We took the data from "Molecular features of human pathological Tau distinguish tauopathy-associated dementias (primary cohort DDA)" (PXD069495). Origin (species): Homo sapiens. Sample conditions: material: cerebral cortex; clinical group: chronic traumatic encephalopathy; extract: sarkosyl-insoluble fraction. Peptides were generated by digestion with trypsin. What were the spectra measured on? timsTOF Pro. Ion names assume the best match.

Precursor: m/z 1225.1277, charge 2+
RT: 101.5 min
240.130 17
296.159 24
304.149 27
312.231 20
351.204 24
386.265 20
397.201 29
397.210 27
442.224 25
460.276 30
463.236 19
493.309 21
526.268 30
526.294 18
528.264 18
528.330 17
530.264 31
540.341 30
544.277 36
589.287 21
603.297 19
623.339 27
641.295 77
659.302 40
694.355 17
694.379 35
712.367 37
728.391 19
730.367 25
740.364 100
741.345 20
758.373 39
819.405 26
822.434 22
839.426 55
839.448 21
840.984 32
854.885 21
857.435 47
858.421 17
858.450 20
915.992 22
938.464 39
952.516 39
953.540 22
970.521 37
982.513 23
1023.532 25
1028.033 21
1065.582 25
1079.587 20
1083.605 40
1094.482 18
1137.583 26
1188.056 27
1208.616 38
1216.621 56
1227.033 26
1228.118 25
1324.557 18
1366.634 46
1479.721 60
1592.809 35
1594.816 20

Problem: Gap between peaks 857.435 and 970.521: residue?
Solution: That is a gap of 113.086, so it matches leucine or isoleucine (L/I) (residue mass 113.084).

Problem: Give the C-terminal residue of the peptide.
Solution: Residue: lysine (K).

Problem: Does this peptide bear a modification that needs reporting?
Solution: Nope.

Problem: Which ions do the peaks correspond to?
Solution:
mz,ion
397.210,b4+
460.276,y4+
526.268,b5-H2O+
544.277,b5+
623.339,y5+
641.295,b6-H2O+
659.302,b6+
694.379,y6+
740.364,y13++
758.373,b7+
822.434,y7+
839.426,b8-H2O+
857.435,b8+
952.516,b9-H2O+
970.521,b9+
1065.582,b10-H2O+
1083.605,b10+
1137.583,y10+
1216.621,prec-NH3++
1366.634,y12+
1479.721,y13+
1592.809,y14+

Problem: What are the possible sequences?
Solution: EPGLFDVVIINDSLDQAYAELK
Certainty: confident
Alternative assignments: n/a

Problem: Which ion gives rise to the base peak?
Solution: The signal at m/z 740.364 corresponds to y13++, namely the last 13 residues (INDSLDQAYAELK), charge 2+.

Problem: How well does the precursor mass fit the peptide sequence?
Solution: The deviation from the calculated m/z of 1225.1285 is -0.6 ppm.